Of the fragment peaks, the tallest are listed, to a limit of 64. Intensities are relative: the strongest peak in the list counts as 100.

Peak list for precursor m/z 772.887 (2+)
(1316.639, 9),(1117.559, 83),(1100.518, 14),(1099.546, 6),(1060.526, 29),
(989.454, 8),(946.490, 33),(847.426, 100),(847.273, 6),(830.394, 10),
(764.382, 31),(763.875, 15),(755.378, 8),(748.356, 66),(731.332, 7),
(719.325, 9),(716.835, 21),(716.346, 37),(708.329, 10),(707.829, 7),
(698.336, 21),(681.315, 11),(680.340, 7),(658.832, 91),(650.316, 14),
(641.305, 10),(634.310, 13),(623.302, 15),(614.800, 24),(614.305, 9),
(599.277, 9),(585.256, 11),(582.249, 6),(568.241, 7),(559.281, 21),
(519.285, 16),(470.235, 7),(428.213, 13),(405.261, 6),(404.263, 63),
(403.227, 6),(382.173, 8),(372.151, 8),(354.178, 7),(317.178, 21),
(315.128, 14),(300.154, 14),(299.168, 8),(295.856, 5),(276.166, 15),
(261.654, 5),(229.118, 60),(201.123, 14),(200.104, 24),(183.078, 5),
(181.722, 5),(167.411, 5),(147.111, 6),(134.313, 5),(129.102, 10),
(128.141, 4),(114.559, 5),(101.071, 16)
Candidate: IDAQGNVVNDDTRK (99%)
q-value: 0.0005 | Protein: Flavodoxin-like fold family protein (C7S16_5624, A0AAW9CTP0) | Order taken from the database: T12-R13
Annotated peaks: {"147.11": "y1", "404.26": "y3", "519.29": "y4", "634.31": "y5", "748.36": "y6", "847.43": "y7", "946.49": "y8", "1060.53": "y9", "1117.56": "y10", "559.28": "y10(2+)", "623.30": "y11(2+)", "1316.64": "y12", "658.83": "y12(2+)", "716.35": "y13(2+)", "229.12": "b2", "300.15": "b3", "428.21": "b4", "599.28": "b6", "698.34": "b7", "129.10": "y1-H2O", "731.33": "y6-NH3", "830.39": "y7-NH3", "1099.55": "y10-H2O", "1100.52": "y10-NH3", "614.31": "y11-H2O(2+)", "614.80": "y11-NH3(2+)", "650.32": "y12-NH3(2+)", "707.83": "y13-NH3(2+)", "582.25": "b6-NH3", "680.34": "b7-H2O", "681.32": "b7-NH3", "201.12": "a2", "763.88": "parent-H2O(2+)", "764.38": "parent-NH3(2+)", "200.10": "internal-AQ", "315.13": "internal-DAQ", "372.15": "internal-DAQG", "101.07": "imm Q", "708.33": "y13-NH3(2+) isotope"}

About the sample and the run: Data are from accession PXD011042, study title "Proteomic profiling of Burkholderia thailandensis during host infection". Species in the dataset: Homo sapiens and Burkholderia thailandensis. Experimental condition: extract: total lysate (input); fraction: gel band 9. Cleavage enzyme: trypsin. Instrument: Q Exactive.